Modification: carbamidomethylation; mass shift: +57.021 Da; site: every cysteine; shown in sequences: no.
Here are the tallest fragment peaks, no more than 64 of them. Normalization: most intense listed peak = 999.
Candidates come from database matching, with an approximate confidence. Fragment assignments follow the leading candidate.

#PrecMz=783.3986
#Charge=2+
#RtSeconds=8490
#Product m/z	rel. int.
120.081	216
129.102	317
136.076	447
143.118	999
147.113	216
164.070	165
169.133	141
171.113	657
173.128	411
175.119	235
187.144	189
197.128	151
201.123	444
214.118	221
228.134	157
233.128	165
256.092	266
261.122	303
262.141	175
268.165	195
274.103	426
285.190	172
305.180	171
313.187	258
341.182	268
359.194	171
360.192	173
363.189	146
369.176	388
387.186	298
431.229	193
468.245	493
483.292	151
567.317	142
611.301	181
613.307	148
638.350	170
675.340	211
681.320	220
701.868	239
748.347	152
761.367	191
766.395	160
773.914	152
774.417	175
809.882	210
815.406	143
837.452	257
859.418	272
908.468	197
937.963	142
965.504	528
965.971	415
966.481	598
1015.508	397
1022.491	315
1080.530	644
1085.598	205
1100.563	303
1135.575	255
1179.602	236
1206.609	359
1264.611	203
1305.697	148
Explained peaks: 147.113 [y1], 262.141 [y2], 681.320 [y6], 1022.491 [y9], 1135.575 [y10], 1206.609 [y11], 701.868 [y13²⁺], 261.122 [b2], 360.192 [b3], 431.229 [b4], 129.102 [y1-H2O], 233.128 [a2], 136.076 [immonium Y]
Candidate sequences:
1. YPVALNNLGYAQDK (high)
Mods: none
Elemental formula: C71H108N18O22
Mass error: -3.8 ppm
Matched intensity: 19%
Backbone bonds with an ion: 8 of 13
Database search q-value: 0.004
Precursor neutral mass: 1564.783 Da
Termini: one end was not made by the enzyme
Residues whose order the peaks leave open: N6-L8, G9-Q12

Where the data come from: Experimental condition: organism: Synechococcus; treatment: cyanophage infection. The protease used was trypsin. Instrument: Q Exactive (fragmentation by HCD).